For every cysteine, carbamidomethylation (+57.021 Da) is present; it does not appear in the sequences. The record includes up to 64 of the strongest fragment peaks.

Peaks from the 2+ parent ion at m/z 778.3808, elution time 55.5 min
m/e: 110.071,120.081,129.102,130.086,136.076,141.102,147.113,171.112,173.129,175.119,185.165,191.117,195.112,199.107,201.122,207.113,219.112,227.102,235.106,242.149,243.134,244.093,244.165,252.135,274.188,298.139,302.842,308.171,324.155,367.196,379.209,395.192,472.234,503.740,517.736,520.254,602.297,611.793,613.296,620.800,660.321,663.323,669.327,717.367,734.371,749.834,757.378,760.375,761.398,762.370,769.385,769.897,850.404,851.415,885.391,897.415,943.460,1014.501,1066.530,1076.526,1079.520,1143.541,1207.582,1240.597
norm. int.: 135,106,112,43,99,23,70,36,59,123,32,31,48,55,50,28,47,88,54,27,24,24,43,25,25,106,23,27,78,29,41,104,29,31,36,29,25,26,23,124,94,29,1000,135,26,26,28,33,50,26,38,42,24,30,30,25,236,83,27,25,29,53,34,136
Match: FAPPEAPEPW[Oxidation]SGVR
Certainty: 65%
Lower-ranked matches: FAPPEAPEP[Oxidation]WSGVR - 5%
Neutral mass: 1554.747 Da
Peak labels for the first candidate: 175.119 (y(1)), 274.188 (y(2)), 717.367 (y(6)), 943.460 (y(8)), 472.234 (y(8)^2+), 1014.501 (y(9)), 1143.541 (y(10)), 1240.597 (y(11)), 620.800 (y(11)^2+), 669.327 (y(12)^2+), 219.112 (b(2)), 613.296 (b(6)), 602.297 (y(5)-H2O), 611.793 (y(11)-H2O^2+), 660.321 (y(12)-H2O^2+), 191.117 (a(2)), 195.112 (internal PP), 199.107 (internal PE-CO), 227.102 (internal PE), 298.139 (internal PEA), 324.155 (internal PPE), 395.192 (internal APPE), 120.081 (imm. F)

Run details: Sample from Mus musculus. Experimental condition: strain: C57BL/6; material: jejunum enterocytes. Proteins were proteolysed with trypsin. Fragmentation was done with HCD.